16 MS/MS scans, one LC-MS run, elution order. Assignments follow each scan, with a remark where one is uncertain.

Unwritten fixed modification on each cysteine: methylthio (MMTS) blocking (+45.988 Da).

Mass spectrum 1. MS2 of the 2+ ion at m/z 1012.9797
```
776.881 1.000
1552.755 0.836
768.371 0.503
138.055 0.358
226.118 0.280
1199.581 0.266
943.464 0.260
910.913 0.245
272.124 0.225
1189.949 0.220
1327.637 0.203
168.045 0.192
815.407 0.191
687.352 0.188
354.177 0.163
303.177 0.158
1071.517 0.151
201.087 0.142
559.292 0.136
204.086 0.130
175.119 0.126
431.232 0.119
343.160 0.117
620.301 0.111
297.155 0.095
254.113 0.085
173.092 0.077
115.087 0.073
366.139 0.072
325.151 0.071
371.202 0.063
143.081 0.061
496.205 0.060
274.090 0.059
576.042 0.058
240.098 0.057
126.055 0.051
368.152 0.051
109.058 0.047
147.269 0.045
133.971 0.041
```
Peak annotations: 175.119 y1 +R, 303.177 y2 +Q, 431.232 y3 +Q, 559.292 y4 +Q, 687.352 y5 +Q, 815.407 y6 +Q, 943.464 y7 +Q, 1071.517 y8 +Q, 1199.581 y9 +Q, 1327.637 y10 +Q, 1552.755 y12 +PQ, 776.881 y12^2+, 201.087 b2 +EA, 272.124 b3 +A, 343.160 b4 +A, 768.371 y12-17^2+, 254.113 b3-18, 325.151 b4-18, 173.092 a2, 115.087 AA-28 internal, 143.081 AA internal, 226.118 PQ internal, 354.177 PQQ internal
Proposed sequence: EAAAEPQQQQQQQQQQR with an M+1 precursor, 99%
Cleavages seen: 14 of 16 | Organism: Gallus gallus | Precursor neutral mass: 2023.945 Da (M+1 peak)

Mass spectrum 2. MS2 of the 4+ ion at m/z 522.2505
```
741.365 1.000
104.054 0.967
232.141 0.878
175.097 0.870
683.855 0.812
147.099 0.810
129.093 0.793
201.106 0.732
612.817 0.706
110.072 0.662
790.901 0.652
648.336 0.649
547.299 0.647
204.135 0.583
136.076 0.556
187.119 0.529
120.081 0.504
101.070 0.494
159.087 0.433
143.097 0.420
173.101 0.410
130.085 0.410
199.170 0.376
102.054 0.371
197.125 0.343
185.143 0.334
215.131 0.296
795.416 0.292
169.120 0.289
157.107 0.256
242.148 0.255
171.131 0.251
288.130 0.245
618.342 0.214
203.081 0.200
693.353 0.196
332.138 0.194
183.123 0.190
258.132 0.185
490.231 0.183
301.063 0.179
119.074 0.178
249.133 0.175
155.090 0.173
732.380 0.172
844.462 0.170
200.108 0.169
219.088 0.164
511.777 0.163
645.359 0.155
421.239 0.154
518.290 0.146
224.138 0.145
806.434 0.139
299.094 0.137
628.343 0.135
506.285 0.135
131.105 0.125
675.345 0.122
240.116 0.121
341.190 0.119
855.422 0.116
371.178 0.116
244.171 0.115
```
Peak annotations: 232.141 y2 +GR, 795.416 y7, 511.777 y9^2+ +AR, 547.299 y10^2+ +A, 612.817 y11^2+ +M, 648.336 y12^2+ +A, 683.855 y13^2+ +A, 741.365 y14^2+ +D, 790.901 y15^2+ +V, 855.422 y16^2+ +E, 157.107 y1-18, 675.345 y13-17^2+, 102.054 imm. E, 104.054 imm. M, 110.072 imm. H
Proposed sequence: SSMAEVDAAMAARPHTIDGR, 99%
Mass error: -0.1 ppm | Cleavages seen: 10 of 19 | Organism: Gallus gallus | Precursor neutral mass: 2084.973 Da | Peptide ends: one end was not made by the enzyme

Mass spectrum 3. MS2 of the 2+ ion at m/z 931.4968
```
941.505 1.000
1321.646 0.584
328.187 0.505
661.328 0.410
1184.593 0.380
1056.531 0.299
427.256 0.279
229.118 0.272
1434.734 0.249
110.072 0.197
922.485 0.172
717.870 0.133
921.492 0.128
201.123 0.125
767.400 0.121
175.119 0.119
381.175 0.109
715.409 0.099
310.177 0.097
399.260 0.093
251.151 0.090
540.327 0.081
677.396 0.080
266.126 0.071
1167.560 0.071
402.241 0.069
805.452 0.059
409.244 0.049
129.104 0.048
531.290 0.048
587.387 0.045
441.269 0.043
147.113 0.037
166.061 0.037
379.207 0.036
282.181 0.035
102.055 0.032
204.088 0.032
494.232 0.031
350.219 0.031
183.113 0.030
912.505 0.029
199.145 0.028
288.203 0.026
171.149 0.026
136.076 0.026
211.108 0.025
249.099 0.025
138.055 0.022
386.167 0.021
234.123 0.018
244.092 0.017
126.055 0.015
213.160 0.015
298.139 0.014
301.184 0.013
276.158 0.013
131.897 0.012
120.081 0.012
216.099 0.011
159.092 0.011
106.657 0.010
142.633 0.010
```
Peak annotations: 175.119 y1 +R, 288.203 y2 +I, 402.241 y3 +N, 531.290 y4 +E, 715.409 y6 +AL, 941.505 y8 +PE, 1056.531 y9 +D, 1184.593 y10 +Q, 1321.646 y11 +H, 661.328 y11^2+, 1434.734 y12 +I, 717.870 y12^2+, 767.400 y13^2+ +V, 229.118 b2 +EV, 328.187 b3 +V, 427.256 b4 +V, 677.396 b6 +IH, 805.452 b7 +Q, 1167.560 y10-17, 211.108 b2-18, 310.177 b3-18, 409.244 b4-18, 102.055 a1, 201.123 a2, 399.260 a4, 922.485 prec-17^2+, 171.149 VV-28 internal, 199.145 VV internal, 213.160 VI internal, 216.099 QD-28 internal, 244.092 QD internal, 251.151 IH internal, 266.126 HQ internal, 298.139 PEA internal, 350.219 VIH internal, 379.207 IHQ internal, 494.232 IHQD internal, 110.072 imm. H
Proposed sequence: EVVVIHQDPEALENIR with an M+1 precursor, 99%
Cleavages seen: 12 of 15 | Organism: Gallus gallus | Precursor neutral mass: 1860.979 Da (M+1 peak)

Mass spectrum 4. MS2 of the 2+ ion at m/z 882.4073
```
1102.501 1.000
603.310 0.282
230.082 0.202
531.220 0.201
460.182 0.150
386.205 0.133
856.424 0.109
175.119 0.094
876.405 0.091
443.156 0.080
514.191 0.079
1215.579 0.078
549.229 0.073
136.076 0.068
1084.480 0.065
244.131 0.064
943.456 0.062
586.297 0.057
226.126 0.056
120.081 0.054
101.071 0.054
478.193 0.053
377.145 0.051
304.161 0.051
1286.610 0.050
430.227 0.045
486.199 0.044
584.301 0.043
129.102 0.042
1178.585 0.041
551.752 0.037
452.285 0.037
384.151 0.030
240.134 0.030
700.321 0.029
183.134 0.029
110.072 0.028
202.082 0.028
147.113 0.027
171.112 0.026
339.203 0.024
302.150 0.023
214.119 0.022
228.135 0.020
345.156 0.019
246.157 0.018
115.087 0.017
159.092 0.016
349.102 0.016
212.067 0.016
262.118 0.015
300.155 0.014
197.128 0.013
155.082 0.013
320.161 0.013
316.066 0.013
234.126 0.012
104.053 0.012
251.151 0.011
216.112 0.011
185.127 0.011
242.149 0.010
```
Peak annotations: 175.119 y1 +R, 304.161 y2 +E, 603.310 y5 +GIE, 876.405 y8 +GTN(deam), 1102.501 y10 +PE, 551.752 y10^2+, 1215.579 y11 +I, 1286.610 y12 +A, 377.145 b3 +DNF, 478.193 b4 +T, 549.229 b5 +A, 700.321 y6-18, 1084.480 y10-18, 212.067 b2-18, 460.182 b4-18, 531.220 b5-18, 202.082 a2, 171.112 GI internal, 185.127 AI internal, 262.118 NF internal, 300.155 GIE internal, 302.150 FTA-18 internal, 320.161 FTA internal, 120.081 imm. F
Proposed sequence: DNFTAIPEGTN(deam)GIEER, 95%
Mass error: -0.5 ppm | Cleavages seen: 8 of 15 | Precursor neutral mass: 1762.800 Da

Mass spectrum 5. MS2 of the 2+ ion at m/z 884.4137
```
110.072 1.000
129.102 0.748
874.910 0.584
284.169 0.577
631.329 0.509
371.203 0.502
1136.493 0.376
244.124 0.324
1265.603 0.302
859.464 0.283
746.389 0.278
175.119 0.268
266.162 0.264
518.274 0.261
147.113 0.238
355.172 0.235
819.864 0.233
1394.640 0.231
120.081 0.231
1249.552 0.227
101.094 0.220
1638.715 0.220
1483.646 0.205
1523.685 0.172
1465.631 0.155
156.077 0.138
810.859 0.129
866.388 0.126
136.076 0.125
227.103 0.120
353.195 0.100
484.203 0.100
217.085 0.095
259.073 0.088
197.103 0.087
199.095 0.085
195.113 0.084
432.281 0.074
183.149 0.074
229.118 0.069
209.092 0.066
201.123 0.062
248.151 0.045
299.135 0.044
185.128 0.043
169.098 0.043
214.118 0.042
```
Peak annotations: 147.113 y1 +K, 284.169 y2 +H, 371.203 y3 +S, 518.274 y4 +F, 746.389 y6 +DL, 859.464 y7 +L, 1265.603 y10 +ENY, 1394.640 y11 +E, 1523.685 y12 +E, 1638.715 y13 +D, 819.864 y13^2+, 1136.493 b9, 1249.552 b10 +L, 1483.646 b12 +FS, 810.859 b13^2+ +H, 129.102 y1-18, 266.162 y2-18, 353.195 y3-18, 227.103 b2-17, 484.203 b4-18, 1465.631 b12-18, 874.910 prec-18^2+, 201.123 LD-28 internal, 229.118 LD internal, 110.072 imm. H, 120.081 imm. F, 136.076 imm. Y
Proposed sequence: KDEEENYLDLFSHK with an M+1 precursor, 99%
Cleavages seen: 11 of 13 | Organism: Gallus gallus | Precursor neutral mass: 1766.813 Da (M+1 peak)

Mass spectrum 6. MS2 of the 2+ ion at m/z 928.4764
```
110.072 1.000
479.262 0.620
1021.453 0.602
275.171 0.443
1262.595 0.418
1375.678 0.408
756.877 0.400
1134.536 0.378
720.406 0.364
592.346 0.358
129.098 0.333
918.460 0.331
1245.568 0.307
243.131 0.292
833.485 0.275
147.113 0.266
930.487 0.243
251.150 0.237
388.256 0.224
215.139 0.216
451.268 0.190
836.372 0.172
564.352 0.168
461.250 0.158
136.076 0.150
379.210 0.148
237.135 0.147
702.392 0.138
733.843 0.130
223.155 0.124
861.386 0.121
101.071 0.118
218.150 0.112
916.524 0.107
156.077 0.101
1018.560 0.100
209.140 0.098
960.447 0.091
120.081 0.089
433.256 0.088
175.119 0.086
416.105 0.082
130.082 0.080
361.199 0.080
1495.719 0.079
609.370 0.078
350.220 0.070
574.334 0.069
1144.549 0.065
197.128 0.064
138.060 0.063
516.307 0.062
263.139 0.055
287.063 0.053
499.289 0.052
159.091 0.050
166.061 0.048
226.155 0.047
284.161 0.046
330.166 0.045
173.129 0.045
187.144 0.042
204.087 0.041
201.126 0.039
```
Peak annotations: 147.113 y1 +K, 218.150 y2 +A, 275.171 y3 +G, 388.256 y4 +I, 516.307 y5 +Q, 836.372 y8 +CGN, 1021.453 y10 +GQ, 1134.536 y11 +I, 1262.595 y12 +Q, 1375.678 y13 +L, 756.877 y14^2+ +H, 243.131 b2 +EI, 479.262 b4 +VH, 592.346 b5 +L, 720.406 b6 +Q, 833.485 b7 +I, 1018.560 b9 +GQ, 733.843 b13^2+, 201.126 y2-17, 499.289 y5-17, 1245.568 y12-17, 1495.719 y14-17, 461.250 b4-18, 574.334 b5-18, 702.392 b6-18, 215.139 a2, 451.268 a4, 564.352 a5, 918.460 prec-18^2+, 209.140 VH-28 internal, 223.155 HL-28 internal, 237.135 VH internal, 251.150 HL internal, 350.220 IVH internal, 379.210 HLQ internal, 101.071 imm. Q, 110.072 imm. H
Proposed sequence: EIVHLQIGQCGNQIGAK with an M+2 precursor, 99%
Cleavages seen: 12 of 16 | Precursor neutral mass: 1854.938 Da (M+2 peak)

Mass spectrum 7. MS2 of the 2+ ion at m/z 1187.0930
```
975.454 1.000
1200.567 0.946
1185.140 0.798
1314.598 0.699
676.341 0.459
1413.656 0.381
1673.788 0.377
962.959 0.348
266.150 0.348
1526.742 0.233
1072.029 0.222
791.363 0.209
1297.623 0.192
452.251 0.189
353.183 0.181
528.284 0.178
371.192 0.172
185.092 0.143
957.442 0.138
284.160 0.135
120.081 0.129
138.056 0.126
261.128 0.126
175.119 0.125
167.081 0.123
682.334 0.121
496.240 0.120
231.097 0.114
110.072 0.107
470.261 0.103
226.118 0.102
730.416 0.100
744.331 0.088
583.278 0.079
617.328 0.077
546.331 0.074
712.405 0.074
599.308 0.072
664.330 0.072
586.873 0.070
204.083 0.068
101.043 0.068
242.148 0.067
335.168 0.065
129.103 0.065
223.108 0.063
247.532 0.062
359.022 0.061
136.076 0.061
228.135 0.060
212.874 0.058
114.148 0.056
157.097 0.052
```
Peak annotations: 676.341 y6, 791.363 y7 +N(deam), 975.454 y9 +PS, 1200.567 y11 +PQ, 1314.598 y12 +N, 1413.656 y13 +V, 1526.742 y14 +L, 1673.788 y15 +F, 1072.029 y20^2+, 231.097 b2 +TE, 129.103 y1-18, 957.442 y9-18, 496.240 b5-18, 583.278 b6-18, 682.334 b7-18, 157.097 PS-28 internal, 167.081 PS-18 internal, 185.092 PS internal, 226.118 PQ internal, 266.150 PSV-18 internal, 284.160 PSV internal, 371.192 PSVS internal, 470.261 PSVSV internal, 617.328 PSVSVF internal, 110.072 imm. H, 120.081 imm. F
Proposed sequence: TEPSVSVFLVNPQPSN(deam)GHFSTK, 90%
Mass error: +2.8 ppm | Cleavages seen: 9 of 21 | Organism: Gallus gallus | Precursor neutral mass: 2372.171 Da

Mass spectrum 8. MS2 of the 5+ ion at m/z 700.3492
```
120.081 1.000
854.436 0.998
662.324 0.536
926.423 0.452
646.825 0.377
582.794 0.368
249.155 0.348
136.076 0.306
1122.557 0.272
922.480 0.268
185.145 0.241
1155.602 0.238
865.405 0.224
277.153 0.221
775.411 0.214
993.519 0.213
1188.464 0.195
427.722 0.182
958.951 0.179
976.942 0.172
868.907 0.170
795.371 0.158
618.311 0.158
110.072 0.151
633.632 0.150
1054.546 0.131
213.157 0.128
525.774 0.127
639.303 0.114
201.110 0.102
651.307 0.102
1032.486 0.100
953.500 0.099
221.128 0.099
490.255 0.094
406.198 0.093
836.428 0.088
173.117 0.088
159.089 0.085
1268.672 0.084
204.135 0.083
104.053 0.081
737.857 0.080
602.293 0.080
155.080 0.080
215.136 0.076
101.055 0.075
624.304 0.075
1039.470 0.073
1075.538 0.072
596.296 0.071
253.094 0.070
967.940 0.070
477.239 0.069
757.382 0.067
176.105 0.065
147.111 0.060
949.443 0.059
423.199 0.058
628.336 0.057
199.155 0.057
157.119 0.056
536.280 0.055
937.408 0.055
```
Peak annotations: 147.111 y1 +K, 204.135 y2 +G, 757.382 y7, 854.436 y8 +P, 427.722 y8^2+, 953.500 y9 +V, 1054.546 y10 +T, 1155.602 y11 +T, 1268.672 y12 +I, 253.094 b2 +HD, 490.255 b9^2+, 525.774 b10^2+ +A, 582.794 b11^2+ +N, 618.311 b12^2+ +A, 646.825 b13^2+ +G, 967.940 b20^2+, 639.303 y6-17, 836.428 y8-18, 1122.557 y22-18^2+, 958.951 b20-18^2+, 1032.486 b21-18^2+, 155.080 PG internal, 423.199 QFF internal, 536.280 PTSHL internal, 651.307 PTSHLD internal, 104.053 imm. M, 110.072 imm. H, 120.081 imm. F
Proposed sequence: HDKPGLLSMANAGPGTN(deam)GSQFFITTVPTSHLDGK with an M+1 precursor, 85%; else something else, 15%
Cleavages seen: 15 of 33 | Organism: Gallus gallus | Precursor neutral mass: 3496.710 Da (M+1 peak)

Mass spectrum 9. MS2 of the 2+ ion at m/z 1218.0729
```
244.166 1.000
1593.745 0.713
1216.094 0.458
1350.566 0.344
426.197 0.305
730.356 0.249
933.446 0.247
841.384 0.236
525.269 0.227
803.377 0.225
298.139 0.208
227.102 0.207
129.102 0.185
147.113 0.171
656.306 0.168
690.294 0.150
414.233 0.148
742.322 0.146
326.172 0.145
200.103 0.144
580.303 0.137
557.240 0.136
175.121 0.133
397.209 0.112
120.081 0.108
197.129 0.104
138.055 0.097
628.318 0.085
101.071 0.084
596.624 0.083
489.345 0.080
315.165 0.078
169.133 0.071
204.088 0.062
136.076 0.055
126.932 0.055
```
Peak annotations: 147.113 y1 +K, 244.166 y2 +P, 690.294 y6, 803.377 y7 +L, 1593.745 y14, 197.129 b2 +VP, 326.172 b3 +E, 397.209 b4 +A, 525.269 b5 +Q, 656.306 b6 +M, 841.384 b8 +GQ, 129.102 y1-18, 169.133 a2, 200.103 AQ internal, 227.102 PE internal, 298.139 PEA internal, 426.197 PEAQ internal, 557.240 PEAQM internal, 101.071 imm. Q, 120.081 imm. F
Proposed sequence: VPEAQMGQPNDFGLFLSDEDPK with an M+1 precursor, 90%
Cleavages seen: 10 of 21 | Organism: Gallus gallus | Precursor neutral mass: 2434.131 Da (M+1 peak)

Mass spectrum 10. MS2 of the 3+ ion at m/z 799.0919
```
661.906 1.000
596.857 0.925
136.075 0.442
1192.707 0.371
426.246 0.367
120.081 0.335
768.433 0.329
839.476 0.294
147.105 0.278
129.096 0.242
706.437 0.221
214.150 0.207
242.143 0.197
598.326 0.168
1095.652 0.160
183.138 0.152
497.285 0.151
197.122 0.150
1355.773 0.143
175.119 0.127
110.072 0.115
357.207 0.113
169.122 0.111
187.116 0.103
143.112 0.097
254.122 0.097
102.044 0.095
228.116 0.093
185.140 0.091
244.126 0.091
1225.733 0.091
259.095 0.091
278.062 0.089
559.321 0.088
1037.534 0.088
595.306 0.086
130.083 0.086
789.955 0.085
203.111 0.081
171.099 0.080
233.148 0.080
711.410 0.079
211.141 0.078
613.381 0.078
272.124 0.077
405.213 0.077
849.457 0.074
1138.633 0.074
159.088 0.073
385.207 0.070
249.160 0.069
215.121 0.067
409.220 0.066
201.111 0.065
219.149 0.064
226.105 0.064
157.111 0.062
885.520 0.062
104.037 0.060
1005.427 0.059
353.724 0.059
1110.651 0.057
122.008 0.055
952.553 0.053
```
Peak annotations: 175.119 y1 +R, 426.246 y4 +PPG, 497.285 y5 +A, 598.326 y6 +T, 711.410 y7 +L, 768.433 y8 +G, 839.476 y9 +A, 952.553 y10 +I, 409.220 y4-17, 595.306 b12-18^2+, 120.081 imm. F
Proposed sequence: ENNSGPNAKPVVSFIAGLTAPPGR with an M+2 precursor, 85%; else something else, 15%
Cleavages seen: 8 of 23 | Organism: Gallus gallus | Precursor neutral mass: 2394.254 Da (M+2 peak)

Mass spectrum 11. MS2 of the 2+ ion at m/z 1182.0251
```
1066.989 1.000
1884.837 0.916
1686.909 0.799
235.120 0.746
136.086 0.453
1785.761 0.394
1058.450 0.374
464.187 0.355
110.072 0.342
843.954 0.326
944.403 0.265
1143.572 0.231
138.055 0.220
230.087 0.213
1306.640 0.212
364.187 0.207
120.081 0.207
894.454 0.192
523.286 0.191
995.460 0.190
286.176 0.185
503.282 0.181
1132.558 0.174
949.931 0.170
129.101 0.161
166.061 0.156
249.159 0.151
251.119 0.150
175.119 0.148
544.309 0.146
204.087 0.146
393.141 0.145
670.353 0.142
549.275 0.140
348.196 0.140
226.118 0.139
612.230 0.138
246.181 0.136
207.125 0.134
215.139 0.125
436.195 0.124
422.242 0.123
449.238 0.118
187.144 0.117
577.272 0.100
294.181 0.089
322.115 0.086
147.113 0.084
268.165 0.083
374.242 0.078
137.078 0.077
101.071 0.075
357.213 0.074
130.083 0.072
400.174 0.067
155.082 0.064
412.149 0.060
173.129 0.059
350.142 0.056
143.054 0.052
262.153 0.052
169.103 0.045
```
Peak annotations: 147.113 y1 +K, 246.181 y2 +V, 374.242 y3 +Q, 503.282 y4 +E, 894.454 y7 +YLD, 1132.558 y9 +TH, 1785.761 y14, 949.931 y15^2+ +L, 1066.989 y17^2+ +PH, 464.187 b4, 577.272 b5 +L, 129.101 y1-18, 357.213 y3-17, 436.195 a4, 549.275 a5, 350.142 DPH internal, 101.071 imm. Q, 110.072 imm. H, 120.081 imm. F
Proposed sequence: NDPHLCDFIETHYLDEQVK with an M+1 precursor, 99%
Cleavages seen: 9 of 18 | Organism: Gallus gallus | Precursor neutral mass: 2362.036 Da (M+1 peak)

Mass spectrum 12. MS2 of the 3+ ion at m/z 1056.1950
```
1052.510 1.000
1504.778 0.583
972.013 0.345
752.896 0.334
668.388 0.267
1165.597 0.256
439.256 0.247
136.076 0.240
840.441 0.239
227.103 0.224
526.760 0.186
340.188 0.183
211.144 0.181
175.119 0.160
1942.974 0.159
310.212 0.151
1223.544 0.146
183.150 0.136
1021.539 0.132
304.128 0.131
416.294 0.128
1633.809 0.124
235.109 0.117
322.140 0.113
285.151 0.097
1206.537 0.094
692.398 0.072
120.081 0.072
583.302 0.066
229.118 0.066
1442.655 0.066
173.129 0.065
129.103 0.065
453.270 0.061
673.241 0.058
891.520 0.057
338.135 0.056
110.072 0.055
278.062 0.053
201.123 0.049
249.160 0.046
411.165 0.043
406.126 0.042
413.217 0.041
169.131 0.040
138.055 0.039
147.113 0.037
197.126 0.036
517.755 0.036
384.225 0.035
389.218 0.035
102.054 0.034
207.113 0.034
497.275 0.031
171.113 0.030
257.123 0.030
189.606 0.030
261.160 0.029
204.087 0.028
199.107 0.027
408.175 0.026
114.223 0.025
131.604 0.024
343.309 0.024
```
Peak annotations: 175.119 y1 +R, 416.294 y3 +LK, 668.388 y5 +HD, 840.441 y7 +GD, 1052.510 y9 +PD, 526.760 y9^2+, 1165.597 y10 +L, 583.302 y10^2+, 1504.778 y13 +PEI, 752.896 y13^2+, 1633.809 y14 +E, 972.013 y17^2+ +PIV, 1021.539 y18^2+ +V, 235.109 b2 +YA, 322.140 b3 +S, 1223.544 b11, 517.755 y9-18^2+, 304.128 b3-18, 1206.537 b11-17, 207.113 a2, 171.113 GI internal, 173.129 SI-28 internal, 183.150 PI-28 internal, 199.107 EP-28 internal, 201.123 SI internal, 211.144 PI internal, 227.103 EP internal, 229.118 VE internal, 257.123 QQ internal, 278.062 CQ internal, 310.212 IVP internal, 340.188 PEI internal, 384.225 NGIV internal, 413.217 QNGI internal, 439.256 PIVE internal, 453.270 PEIL internal, 102.054 imm. E, 110.072 imm. H, 136.076 imm. Y
Proposed sequence: YASICQQNGIVPIVEPEILPDGDHDLKR with an M+1 precursor, 85%; else something else, 15%
Cleavages seen: 12 of 27 | Precursor neutral mass: 3165.563 Da (M+1 peak)

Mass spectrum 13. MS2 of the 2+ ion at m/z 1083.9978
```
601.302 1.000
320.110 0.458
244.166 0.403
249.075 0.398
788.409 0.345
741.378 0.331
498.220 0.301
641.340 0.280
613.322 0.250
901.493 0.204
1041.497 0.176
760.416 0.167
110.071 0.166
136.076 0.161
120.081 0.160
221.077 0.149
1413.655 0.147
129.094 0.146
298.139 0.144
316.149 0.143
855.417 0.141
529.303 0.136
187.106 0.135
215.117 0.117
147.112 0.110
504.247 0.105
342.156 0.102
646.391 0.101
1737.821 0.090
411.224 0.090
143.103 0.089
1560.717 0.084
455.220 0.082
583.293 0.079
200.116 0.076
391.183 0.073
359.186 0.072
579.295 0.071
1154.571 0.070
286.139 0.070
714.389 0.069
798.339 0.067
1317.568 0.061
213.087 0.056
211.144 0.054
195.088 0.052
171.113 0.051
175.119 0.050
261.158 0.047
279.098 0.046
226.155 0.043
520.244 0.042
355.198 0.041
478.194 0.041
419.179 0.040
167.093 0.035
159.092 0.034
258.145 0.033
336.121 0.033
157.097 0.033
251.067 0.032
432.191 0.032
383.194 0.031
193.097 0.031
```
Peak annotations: 147.112 y1 +K, 244.166 y2 +P, 359.186 y3 +D, 529.303 y5 +GI, 741.378 y7 +PD, 855.417 y8 +N, 1041.497 y9 +W, 1154.571 y10 +I, 1413.655 y13 +N(deam)GS, 1560.717 y14 +F, 249.075 b2 +CV, 320.110 b3 +A, 419.179 b4 +V, 226.155 y2-18, 221.077 a2, 391.183 a4, 258.145 GSI internal, 286.139 VGE internal, 383.194 PDGI internal, 498.220 PDGID internal, 120.081 imm. F, 159.092 imm. W
Proposed sequence: CVAVGEFN(deam)GSIWNPDGIDPK with an M+2 precursor, 90%
Cleavages seen: 13 of 19 | Precursor neutral mass: 2165.981 Da (M+2 peak)

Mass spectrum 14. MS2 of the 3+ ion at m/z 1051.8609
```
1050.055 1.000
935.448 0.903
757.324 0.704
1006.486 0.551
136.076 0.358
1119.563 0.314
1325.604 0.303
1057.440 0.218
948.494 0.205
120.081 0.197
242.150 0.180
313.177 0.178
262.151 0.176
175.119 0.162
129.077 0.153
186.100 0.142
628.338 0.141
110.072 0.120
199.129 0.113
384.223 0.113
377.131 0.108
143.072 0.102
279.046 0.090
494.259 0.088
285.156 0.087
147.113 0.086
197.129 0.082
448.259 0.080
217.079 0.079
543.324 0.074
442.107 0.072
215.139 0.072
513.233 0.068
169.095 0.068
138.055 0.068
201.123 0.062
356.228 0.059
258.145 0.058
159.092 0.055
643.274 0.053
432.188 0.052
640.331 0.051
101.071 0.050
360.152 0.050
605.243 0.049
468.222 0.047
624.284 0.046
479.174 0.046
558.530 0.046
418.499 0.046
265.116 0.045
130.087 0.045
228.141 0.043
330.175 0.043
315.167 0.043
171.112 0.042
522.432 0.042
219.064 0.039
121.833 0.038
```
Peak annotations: 147.113 y1 +K, 494.259 y4 +AFE, 935.448 y8, 468.222 y8^2+, 1006.486 y9 +A, 1119.563 y10 +L, 242.150 b3 +AAV, 384.223 b5 +AA, 130.087 y1-17, 258.145 y2-18, 356.228 a5, 315.167 LNS internal, 101.071 imm. Q, 120.081 imm. F, 136.076 imm. Y
Proposed sequence: AAVAASDLNSLLESEGQYTLLAPTNEAFEK with an M+1 precursor, 60%; else something else, 40%
Precursor neutral mass: 3152.561 Da (M+1 peak)

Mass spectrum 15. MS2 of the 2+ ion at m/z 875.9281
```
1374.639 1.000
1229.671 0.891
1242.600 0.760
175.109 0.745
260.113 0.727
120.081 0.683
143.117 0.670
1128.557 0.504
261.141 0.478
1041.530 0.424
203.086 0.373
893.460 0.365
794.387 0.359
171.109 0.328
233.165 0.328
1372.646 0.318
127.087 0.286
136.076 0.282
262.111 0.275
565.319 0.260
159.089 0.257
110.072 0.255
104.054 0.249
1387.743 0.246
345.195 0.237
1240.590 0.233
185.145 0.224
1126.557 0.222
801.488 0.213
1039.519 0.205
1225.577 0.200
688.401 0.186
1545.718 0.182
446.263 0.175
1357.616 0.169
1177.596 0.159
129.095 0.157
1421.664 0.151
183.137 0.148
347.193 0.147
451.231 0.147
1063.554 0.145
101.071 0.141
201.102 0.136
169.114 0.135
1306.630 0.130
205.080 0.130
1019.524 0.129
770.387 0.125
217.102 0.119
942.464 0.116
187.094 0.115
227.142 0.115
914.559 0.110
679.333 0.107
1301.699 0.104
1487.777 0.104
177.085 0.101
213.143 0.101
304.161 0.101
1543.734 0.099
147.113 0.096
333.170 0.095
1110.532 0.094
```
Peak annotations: 446.263 y4, 688.401 y6 +EI, 801.488 y7 +I, 914.559 y8 +L, 1063.554 y9 +C, 1177.596 y10 +N, 1306.630 y11 +E, 1421.664 y12 +D, 171.109 b2 +GI, 143.117 a2
Proposed sequence: GIGTDENCLIEILASR with an M+1 precursor, 90%
Cleavages seen: 9 of 15 | Precursor neutral mass: 1749.842 Da (M+1 peak)

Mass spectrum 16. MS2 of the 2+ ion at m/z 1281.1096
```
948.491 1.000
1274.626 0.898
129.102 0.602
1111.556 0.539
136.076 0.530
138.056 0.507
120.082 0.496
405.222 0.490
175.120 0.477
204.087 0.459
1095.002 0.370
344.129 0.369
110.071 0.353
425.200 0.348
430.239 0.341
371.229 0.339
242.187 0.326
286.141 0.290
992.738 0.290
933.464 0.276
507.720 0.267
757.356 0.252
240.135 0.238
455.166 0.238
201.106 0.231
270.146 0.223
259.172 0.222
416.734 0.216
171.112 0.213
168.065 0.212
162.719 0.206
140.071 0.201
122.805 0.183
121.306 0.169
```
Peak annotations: 175.120 y1 +R, 405.222 y3 +MV, 948.491 y8, 1111.556 y9 +Y, 1274.626 y10 +Y, 1095.002 y18^2+, 242.187 b2 +LK, 371.229 b3 +E, 344.129 PMD internal, 120.082 imm. F, 136.076 imm. Y
Proposed sequence: LKEPMDIDVEDYYPAFLDMVR with an M+2 precursor, 90%
Cleavages seen: 7 of 20 | Organism: Gallus gallus | Precursor neutral mass: 2560.205 Da (M+2 peak)

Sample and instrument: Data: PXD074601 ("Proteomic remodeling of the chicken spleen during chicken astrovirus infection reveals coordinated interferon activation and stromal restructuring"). Sample origin: Gallus gallus. Sample details: strain: specific-pathogen-free White Leghorn; material: spleen; time: 4 days post-infection. Digestion protease: trypsin. Spectrometer: Q Exactive.